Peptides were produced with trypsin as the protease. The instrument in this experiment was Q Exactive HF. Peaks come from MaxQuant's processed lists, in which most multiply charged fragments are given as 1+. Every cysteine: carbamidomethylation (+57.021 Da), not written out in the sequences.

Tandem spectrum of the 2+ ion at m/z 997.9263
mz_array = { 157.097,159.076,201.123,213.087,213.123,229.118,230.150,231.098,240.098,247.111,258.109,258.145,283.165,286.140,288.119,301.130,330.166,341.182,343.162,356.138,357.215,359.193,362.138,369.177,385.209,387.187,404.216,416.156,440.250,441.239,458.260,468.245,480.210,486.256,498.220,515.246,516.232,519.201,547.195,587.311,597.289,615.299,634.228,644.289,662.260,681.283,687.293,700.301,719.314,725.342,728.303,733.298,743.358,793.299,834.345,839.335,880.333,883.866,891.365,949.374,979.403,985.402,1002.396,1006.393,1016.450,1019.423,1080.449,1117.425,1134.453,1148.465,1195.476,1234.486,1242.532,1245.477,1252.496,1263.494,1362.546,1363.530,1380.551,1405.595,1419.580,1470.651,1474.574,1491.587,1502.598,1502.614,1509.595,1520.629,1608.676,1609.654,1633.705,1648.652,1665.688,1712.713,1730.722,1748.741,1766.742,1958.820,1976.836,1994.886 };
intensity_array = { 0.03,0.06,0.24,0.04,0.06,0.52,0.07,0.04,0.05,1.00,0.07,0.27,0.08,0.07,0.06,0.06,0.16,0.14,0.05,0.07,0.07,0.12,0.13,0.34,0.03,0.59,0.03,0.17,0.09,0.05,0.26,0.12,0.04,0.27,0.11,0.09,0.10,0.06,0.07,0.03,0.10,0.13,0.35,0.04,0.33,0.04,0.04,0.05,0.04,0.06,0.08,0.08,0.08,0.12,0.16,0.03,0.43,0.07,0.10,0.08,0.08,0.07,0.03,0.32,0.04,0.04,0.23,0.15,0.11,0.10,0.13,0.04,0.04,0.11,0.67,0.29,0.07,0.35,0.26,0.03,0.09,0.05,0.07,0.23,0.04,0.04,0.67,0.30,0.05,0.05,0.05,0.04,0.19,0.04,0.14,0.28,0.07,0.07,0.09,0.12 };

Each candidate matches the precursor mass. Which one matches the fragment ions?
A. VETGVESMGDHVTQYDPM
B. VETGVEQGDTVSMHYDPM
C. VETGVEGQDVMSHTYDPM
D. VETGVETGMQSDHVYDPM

Chosen: B (VETGVEQGDTVSMHYDPM).

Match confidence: almost certain
Fragment matches:
247.11 → y2
1509.60 → y13
1252.50 → y11
387.19 → b4
229.12 → b2
880.33 → y7
1363.53 → y12-NH3
369.18 → b4-H2O
662.26 → y5
1748.74 → b16
258.15 → int. TGV
486.26 → b5
458.26 → a5
1380.55 → y12
201.12 → a2
1491.59 → y13-H2O
1080.45 → y9
1665.69 → y15
416.16 → int. HYD
330.17 → b3
1730.72 → b16-H2O
362.14 → y3
1195.48 → y10
615.30 → b6
468.25 → b5-H2O
793.30 → y6
359.19 → a4
597.29 → b6-H2O
743.36 → b7
979.40 → y8
547.20 → int. MHYD
1362.55 → y12-H2O
286.14 → int. GVE
356.14 → int. SMH
258.11 → int. EQ
1766.74 → y16
883.87 → y16^2
159.08 → int. TG
519.20 → int. SMHY
725.34 → b7-H2O
288.12 → int. ETG
301.13 → int. HY
240.10 → int. EQ-H2O
1608.68 → y14
1633.71 → b15
1470.65 → b14
213.09 → int. DP
1016.45 → b10
1648.65 → y15-NH3
1234.49 → y11-H2O
231.10 → int. ET
157.10 → int. GV